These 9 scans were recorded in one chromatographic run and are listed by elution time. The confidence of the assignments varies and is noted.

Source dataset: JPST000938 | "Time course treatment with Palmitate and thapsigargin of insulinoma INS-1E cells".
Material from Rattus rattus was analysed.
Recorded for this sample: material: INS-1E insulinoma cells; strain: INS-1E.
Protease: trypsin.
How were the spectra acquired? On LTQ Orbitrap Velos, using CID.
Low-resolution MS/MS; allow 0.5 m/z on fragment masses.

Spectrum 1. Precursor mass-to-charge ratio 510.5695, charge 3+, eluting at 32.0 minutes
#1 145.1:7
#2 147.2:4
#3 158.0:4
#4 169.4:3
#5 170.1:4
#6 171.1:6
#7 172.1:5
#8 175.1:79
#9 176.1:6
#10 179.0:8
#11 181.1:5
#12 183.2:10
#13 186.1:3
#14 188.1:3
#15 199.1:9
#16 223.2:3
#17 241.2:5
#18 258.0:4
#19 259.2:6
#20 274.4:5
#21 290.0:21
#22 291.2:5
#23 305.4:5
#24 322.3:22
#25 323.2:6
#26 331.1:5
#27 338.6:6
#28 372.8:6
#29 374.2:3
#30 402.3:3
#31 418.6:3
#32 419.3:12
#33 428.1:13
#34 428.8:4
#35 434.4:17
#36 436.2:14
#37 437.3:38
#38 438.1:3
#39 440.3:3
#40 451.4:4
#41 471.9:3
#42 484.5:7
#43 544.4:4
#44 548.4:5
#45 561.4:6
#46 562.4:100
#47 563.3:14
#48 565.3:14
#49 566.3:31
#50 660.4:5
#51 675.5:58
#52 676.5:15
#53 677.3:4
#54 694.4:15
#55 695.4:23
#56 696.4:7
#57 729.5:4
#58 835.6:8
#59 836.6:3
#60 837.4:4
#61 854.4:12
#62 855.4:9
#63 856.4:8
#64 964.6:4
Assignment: [iTRAQ8plex]-EGALC[Carbamidomethyl]EEN[Deamidated]M[Oxidation]R, 0.45; or [iTRAQ8plex]-EGALC[Carbamidomethyl]EENM[Oxidation]R selected as M+1, 0.40; or none of these, 0.15
The 1 Da shift has two readings: isotope or deamidation.
Precursor neutral mass: 1528.687 Da
Fragment assignments (top candidate): 175.1: y1+; 322.3: y2+; 419.3: y6-H2O++ or y3-H2O+; 428.1: y6++; 434.4: b1+; 437.3: y3+; 438.1: y3+ iso1; 544.4: b3-H2O+; 562.4: b3+; 563.3: b3+ iso1; 566.3: y4+; 675.5: b4+; 676.5: b4+ iso1; 695.4: y5+; 696.4: y5+ iso1; 835.6: b5+; 836.6: b5+ iso1; 964.6: b6+

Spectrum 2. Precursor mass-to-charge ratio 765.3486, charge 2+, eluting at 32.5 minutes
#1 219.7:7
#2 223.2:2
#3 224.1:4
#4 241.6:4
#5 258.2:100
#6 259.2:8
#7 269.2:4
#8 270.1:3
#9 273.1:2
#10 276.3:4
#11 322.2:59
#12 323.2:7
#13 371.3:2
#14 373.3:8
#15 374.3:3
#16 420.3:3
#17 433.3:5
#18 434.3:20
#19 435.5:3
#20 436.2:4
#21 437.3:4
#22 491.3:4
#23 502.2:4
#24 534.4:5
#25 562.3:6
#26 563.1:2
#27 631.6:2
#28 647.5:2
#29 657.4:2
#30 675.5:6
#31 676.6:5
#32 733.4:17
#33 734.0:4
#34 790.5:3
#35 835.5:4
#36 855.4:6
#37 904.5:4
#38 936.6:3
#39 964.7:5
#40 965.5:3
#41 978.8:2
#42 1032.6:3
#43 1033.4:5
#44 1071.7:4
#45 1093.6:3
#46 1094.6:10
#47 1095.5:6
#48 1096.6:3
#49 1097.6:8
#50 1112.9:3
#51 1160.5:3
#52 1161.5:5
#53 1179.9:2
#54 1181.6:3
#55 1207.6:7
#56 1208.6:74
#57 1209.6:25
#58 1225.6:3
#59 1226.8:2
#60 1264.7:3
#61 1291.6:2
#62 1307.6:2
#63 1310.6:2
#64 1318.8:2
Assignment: [iTRAQ8plex]-EGALC[Carbamidomethyl]EEN[Deamidated]M[Oxidation]R, 0.99
Chemical formula: C53[13C]7H100N17[15N]O24S2 | Theoretical neutral mass: 1528.6804 Da | Precursor neutral mass: 1528.683 Da
Fragment assignments: 322.2: y2+; 434.3: b1+; 435.5: b1+ iso1; 437.3: y3+; 491.3: b2+; 534.4: a3+; 562.3: b3+; 647.5: a4+; 657.4: b4-H2O+; 675.5: b4+; 835.5: b5+; 855.4: y6+; 1093.6: b7+; 1208.6: b8+; 1209.6: b8+ iso1

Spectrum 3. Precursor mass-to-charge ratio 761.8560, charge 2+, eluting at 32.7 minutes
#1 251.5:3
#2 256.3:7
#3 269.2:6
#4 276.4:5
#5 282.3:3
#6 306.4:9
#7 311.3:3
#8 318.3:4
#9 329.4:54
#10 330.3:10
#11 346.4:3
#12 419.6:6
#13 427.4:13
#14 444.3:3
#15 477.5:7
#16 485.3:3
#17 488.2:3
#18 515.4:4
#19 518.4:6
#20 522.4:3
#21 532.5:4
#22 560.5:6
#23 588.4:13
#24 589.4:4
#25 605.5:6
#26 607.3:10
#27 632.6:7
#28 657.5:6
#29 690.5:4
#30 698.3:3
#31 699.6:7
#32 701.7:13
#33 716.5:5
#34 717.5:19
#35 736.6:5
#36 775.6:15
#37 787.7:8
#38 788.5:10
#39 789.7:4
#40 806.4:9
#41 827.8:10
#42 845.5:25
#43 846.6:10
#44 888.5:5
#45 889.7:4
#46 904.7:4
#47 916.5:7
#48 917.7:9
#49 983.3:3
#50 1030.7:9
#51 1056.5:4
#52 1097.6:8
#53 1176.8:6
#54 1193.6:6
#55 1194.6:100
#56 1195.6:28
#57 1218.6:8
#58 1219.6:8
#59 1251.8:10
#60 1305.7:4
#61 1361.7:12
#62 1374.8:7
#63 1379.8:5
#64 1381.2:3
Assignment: [iTRAQ8plex]-DGE[Dehydrated]EAGAYDGPR, 0.50; or [iTRAQ8plex]-D[Dehydrated]GEEAGAYDGPR, 0.30; or [iTRAQ8plex]-DGEE[Dehydrated]AGAYDGPR, 0.05
These differ only in where the modification sits.
Precursor neutral mass: 1521.697 Da
Fragment assignments (top candidate): 311.3: y3-H2O+; 329.4: y3+; 444.3: y4+; 560.5: a3+; 588.4: b3+; 607.3: y5+; 717.5: b4+; 788.5: b5+; 789.7: b5+ iso1; 806.4: y8+; 845.5: b6+; 846.6: b6+ iso1; 888.5: a7+; 916.5: b7+; 1194.6: b9+; 1195.6: b9+ iso1; 1251.8: b10+

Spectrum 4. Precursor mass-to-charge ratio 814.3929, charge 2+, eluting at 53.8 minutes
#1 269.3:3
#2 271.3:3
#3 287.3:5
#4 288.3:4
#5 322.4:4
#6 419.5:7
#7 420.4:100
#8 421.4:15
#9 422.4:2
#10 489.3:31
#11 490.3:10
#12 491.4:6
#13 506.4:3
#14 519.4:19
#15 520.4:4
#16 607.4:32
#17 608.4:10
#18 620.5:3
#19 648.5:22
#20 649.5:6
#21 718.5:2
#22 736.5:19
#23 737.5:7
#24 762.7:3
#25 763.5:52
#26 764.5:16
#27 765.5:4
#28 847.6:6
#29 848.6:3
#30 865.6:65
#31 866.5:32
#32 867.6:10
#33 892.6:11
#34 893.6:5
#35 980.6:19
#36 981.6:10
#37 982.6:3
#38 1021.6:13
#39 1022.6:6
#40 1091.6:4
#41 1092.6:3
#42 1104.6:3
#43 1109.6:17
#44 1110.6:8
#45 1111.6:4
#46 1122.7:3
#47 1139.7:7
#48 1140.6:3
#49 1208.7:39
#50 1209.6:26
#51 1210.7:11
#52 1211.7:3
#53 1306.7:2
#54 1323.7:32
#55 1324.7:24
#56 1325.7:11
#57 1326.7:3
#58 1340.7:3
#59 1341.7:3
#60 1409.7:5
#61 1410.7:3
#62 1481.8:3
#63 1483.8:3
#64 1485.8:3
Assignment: [iTRAQ8plex]-DVEDEETW[Dioxidation]IR, 0.90
Chemical formula: C62[13C]7H106N17[15N]O27 | Theoretical neutral mass: 1626.7680 Da | Precursor neutral mass: 1626.771 Da
Fragment assignments: 271.3: y2-NH3+; 288.3: y2+; 420.4: b1+; 421.4: b1+ iso1; 489.3: y3-NH3+; 490.3: y3-NH3+ iso1; 506.4: y3+; 519.4: b2+; 520.4: b2+ iso1; 607.4: y4+; 608.4: y4+ iso1; 620.5: a3+; 648.5: b3+; 649.5: b3+ iso1; 718.5: y5-H2O+; 736.5: y5+; 737.5: y5+ iso1; 763.5: b4+; 764.5: b4+ iso1; 847.6: y6-H2O+; 865.6: y6+; 866.5: y6+ iso1; 892.6: b5+; 893.6: b5+ iso1; 980.6: y7+; 981.6: y7+ iso1; 1021.6: b6+; 1022.6: b6+ iso1; 1091.6: y8-H2O+; 1104.6: b7-H2O+; 1109.6: y8+; 1110.6: y8+ iso1; 1122.7: b7+; 1208.7: y9+; 1209.6: y9+ iso1; 1340.7: b8+; 1341.7: b8+ iso1

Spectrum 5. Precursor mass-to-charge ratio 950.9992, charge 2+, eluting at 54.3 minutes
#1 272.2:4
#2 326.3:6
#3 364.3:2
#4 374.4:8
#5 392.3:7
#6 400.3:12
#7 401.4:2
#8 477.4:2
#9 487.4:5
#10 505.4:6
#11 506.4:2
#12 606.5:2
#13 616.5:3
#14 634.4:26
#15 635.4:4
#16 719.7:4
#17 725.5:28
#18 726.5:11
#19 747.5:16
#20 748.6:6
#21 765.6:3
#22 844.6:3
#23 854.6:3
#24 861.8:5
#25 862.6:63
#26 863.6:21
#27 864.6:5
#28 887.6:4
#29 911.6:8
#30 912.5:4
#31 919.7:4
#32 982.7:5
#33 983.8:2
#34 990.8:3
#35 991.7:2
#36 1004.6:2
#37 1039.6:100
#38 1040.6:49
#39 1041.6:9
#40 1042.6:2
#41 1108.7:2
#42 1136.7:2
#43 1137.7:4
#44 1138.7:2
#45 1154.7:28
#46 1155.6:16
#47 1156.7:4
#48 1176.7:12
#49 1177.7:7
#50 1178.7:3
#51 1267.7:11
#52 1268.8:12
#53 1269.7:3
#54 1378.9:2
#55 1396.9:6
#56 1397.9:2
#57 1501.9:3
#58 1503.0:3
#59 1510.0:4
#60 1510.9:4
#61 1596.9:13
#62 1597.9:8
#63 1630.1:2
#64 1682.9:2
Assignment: [iTRAQ8plex]-SLELN[Deamidated]GAGEPVEGAPR, 0.99
Chemical formula: C74[13C]7H133N22[15N]O29 | Theoretical neutral mass: 1899.9845 Da | Precursor neutral mass: 1899.984 Da
Fragment assignments: 272.2: y2+; 326.3: y3-NH3+; 364.3: a1+; 392.3: b1+; 400.3: y4+; 401.4: y4+ iso1; 477.4: a2+; 487.4: b2-H2O+; 505.4: b2+; 506.4: b2+ iso1; 606.5: a3+; 616.5: b3-H2O+; 634.4: b3+ or y13++; 719.7: a4+; 725.5: y7+; 726.5: y7+ iso1; 747.5: b4+; 748.6: b4+ iso1; 844.6: b5-H2O+; 854.6: y8+; 862.6: b5+; 863.6: b5+ iso1; 911.6: y9+; 912.5: y9+ iso1; 919.7: b6+; 982.7: y10+; 983.8: y10+ iso1; 990.8: b7+; 991.7: b7+ iso1; 1039.6: y11+; 1040.6: y11+ iso1; 1137.7: y12-NH3+; 1138.7: y12-NH3+ iso1; 1154.7: y12+; 1155.6: y12+ iso1; 1176.7: b9+; 1177.7: b9+ iso1; 1267.7: y13+; 1378.9: y14-H2O+; 1396.9: y14+; 1397.9: y14+ iso1; 1501.9: b12+; 1503.0: b12+ iso1

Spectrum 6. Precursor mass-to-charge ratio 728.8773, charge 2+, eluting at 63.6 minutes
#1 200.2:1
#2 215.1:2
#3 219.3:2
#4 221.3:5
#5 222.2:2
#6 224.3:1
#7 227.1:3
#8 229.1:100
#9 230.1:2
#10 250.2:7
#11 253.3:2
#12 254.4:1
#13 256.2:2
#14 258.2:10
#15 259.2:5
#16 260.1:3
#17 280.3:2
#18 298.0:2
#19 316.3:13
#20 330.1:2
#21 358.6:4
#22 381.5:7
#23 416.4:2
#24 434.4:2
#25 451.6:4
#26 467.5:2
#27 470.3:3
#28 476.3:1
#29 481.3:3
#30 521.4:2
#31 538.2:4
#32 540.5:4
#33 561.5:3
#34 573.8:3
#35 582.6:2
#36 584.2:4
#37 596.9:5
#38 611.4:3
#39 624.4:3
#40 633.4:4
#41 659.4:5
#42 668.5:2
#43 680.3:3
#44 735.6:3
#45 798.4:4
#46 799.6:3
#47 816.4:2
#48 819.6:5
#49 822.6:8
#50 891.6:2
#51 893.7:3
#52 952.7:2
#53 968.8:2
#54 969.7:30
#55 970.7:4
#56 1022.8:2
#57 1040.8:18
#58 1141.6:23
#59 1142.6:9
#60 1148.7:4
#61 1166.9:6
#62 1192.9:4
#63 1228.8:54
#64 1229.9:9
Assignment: [iTRAQ8plex]-EATESFATSPL, 0.99
Chemical formula: C57[13C]7H101N14[15N]O23 | Theoretical neutral mass: 1455.7400 Da | Precursor neutral mass: 1455.740 Da
Fragment assignments: 229.1: y2+; 316.3: y3+; 470.3: y5-H2O+; 735.6: b4+; 822.6: b5+; 969.7: b6+; 970.7: b6+ iso1; 1040.8: b7+; 1141.6: b8+; 1142.6: b8+ iso1; 1228.8: b9+; 1229.9: b9+ iso1

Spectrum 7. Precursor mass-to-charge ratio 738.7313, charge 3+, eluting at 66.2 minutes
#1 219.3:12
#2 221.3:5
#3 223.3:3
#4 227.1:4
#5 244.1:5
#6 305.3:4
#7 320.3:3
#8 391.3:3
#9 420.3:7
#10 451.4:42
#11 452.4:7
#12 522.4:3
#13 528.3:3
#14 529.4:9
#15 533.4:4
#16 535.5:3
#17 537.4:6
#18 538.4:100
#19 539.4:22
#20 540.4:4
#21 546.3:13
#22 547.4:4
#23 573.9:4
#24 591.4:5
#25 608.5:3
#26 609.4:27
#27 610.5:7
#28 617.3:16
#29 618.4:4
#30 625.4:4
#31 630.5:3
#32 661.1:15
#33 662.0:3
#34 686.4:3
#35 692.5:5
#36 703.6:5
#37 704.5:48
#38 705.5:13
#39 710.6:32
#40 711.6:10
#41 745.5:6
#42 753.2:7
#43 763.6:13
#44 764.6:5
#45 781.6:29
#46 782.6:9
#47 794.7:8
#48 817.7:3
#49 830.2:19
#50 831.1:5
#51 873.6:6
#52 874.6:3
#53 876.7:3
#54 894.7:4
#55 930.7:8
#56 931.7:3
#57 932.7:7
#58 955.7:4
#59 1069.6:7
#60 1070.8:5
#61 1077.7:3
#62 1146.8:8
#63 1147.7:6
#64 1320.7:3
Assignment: [iTRAQ8plex]-N[Deamidated]GNLPEFGDAIATASK[iTRAQ8plex], 0.95
Chemical formula: C83[13C]14H156N24[15N]2O32 | Theoretical neutral mass: 2213.1789 Da | Precursor neutral mass: 2213.172 Da
Fragment assignments: 305.3: y3++; 391.3: y5++; 420.3: b1+; 451.4: y1+; 452.4: y1+ iso1; 538.4: y2+; 539.4: y2+ iso1; 609.4: y3+; 610.5: y3+ iso1; 625.4: b9++; 661.1: b10++; 686.4: b4-H2O+; 692.5: y4-H2O+; 704.5: b4+; 705.5: b4+ iso1; 710.6: y4+; 711.6: y4+ iso1; 763.6: y5-H2O+; 764.6: y5-H2O+ iso1; 781.6: y5+; 782.6: y5+ iso1; 794.7: b13-H2O++; 830.2: b14-H2O++; 873.6: b15-H2O++; 876.7: y6-H2O+; 894.7: y6+; 930.7: b6+; 931.7: b6+ iso1; 1077.7: b7+; 1320.7: b10+

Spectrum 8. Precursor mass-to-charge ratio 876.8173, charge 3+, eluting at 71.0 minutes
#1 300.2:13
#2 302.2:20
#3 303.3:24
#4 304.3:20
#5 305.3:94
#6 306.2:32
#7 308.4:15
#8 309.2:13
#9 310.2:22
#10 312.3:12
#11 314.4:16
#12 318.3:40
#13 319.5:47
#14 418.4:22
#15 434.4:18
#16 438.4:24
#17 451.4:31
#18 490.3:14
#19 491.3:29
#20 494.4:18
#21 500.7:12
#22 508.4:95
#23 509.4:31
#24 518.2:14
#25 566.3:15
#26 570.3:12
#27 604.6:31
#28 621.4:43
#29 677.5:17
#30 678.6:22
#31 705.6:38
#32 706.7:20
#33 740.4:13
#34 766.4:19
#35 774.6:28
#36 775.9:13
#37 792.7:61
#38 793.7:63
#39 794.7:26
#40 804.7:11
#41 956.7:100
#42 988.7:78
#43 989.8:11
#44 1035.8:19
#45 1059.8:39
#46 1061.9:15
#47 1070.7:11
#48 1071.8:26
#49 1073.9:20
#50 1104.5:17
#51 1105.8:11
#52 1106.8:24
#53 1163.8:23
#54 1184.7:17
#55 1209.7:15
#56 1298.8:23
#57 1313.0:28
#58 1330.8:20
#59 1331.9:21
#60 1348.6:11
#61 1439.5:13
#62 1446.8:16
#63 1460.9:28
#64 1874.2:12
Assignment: [iTRAQ8plex]-SVLTSPVAN[Deamidated]GVNLDYDGLGK[iTRAQ8plex], 0.85; or none of these, 0.15
Chemical formula: C102[13C]14H190N28[15N]2O38 | Theoretical neutral mass: 2627.4268 Da | Precursor neutral mass: 2627.430 Da
Fragment assignments: 434.4: y1-NH3+; 451.4: y1+; 491.3: b2+; 508.4: y2+; 509.4: y2+ iso1; 604.6: b3+; 621.4: y3+; 677.5: a4+; 678.6: y4+; 705.6: b4+; 706.7: b4+ iso1; 774.6: b5-H2O+; 792.7: b5+; 793.7: y5+; 794.7: y5+ iso1; 956.7: y6+; 988.7: b7+; 989.8: b7+ iso1; 1059.8: b8+; 1071.8: y7+; 1184.7: y8+; 1298.8: y9+; 1330.8: b11+; 1331.9: b11+ iso1

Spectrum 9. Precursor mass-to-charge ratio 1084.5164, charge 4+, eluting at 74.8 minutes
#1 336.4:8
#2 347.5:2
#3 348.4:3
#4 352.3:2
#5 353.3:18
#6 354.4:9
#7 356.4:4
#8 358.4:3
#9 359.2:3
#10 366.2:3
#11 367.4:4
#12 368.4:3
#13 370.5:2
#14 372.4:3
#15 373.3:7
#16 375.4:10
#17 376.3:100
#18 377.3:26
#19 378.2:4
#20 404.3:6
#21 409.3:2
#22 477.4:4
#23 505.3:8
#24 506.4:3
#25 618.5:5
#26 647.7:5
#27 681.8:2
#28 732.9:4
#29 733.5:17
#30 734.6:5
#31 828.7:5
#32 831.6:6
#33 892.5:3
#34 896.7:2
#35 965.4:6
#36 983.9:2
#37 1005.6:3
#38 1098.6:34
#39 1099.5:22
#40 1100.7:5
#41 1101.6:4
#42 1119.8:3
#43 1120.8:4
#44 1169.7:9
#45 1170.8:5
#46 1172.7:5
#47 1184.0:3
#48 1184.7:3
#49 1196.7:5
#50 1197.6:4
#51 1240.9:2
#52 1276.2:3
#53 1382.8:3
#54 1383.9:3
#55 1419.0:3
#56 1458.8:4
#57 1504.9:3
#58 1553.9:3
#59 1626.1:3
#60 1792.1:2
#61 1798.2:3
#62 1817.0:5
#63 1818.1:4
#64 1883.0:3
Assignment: [iTRAQ8plex]-AEIDYSDAPDEFRDPLM[Dioxidation]DTLMTDPVRLPSGTIM[Oxidation]DR, 0.15; or [iTRAQ8plex]-AEIDYSDAPDEFRDPLMDTLM[Dioxidation]TDPVRLPSGTIM[Oxidation]DR, 0.10; or none of these, 0.75
These differ only in where the modification sits.
Precursor neutral mass: 4334.036 Da
Fragment assignments (top candidate): 348.4: a1+; 376.3: b1+; 377.3: b1+ iso1; 477.4: a2+; 505.3: b2+; 506.4: b2+ iso1; 618.5: b3+; 733.5: b4+; 734.6: b4+ iso1; 892.5: y8+; 896.7: b5+; 1005.6: y9+; 1098.6: b7+; 1099.5: b7+ iso1; 1169.7: b8+; 1170.8: b8+ iso1